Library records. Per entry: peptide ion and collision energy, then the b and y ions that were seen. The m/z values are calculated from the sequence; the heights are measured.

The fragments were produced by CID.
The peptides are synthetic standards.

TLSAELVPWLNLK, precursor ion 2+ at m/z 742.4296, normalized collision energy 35
1337.746 (20) = b12 / 1269.720 (70) = y11 / 1182.688 (20) = y10 / 1111.651 (80) = y9 / 1110.619 (40) = b10 /
997.535 (10) = b9 / 982.608 (130) = y8 / 869.524 (280) = y7 / 770.456 (1000) = y6 / 714.403 (300) = b7 /
673.403 (20) = y5 / 615.335 (90) = b6 / 502.251 (30) = b5 / 487.324 (20) = y4 / 374.240 (40) = y3

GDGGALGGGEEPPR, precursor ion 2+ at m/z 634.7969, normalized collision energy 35
997.422 (20) = b12 / 982.495 (30) = y10 / 911.458 (330) = y9 / 900.369 (380) = b11 / 798.374 (1000) = y8 /
771.327 (60) = b10 / 741.353 (280) = y7 / 684.331 (130) = y6 / 627.310 (60) = y5 / 606.286 (20) = y13++ /
585.263 (40) = b8 / 548.773 (110) = y12++ / 528.241 (80) = b7 / 520.262 (20) = y11++ / 498.267 (120) = y4 /
491.751 (30) = y10++ / 471.220 (210) = b6 / 456.233 (30) = y9++ / 369.224 (500) = y3 / 358.136 (70) = b5 /
272.172 (20) = y2

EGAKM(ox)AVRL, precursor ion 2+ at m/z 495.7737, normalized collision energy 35
733.439 (27) = y6 / 703.344 (27) = b7 / 605.344 (324) = y5 / 458.309 (243) = y4 / 431.252 (1000) = y8++ /
430.226 (514) = b8++ / 402.742 (108) = y7++ / 387.271 (81) = y3 / 386.203 (27) = b4 / 367.223 (108) = y6++ /
288.203 (162) = y2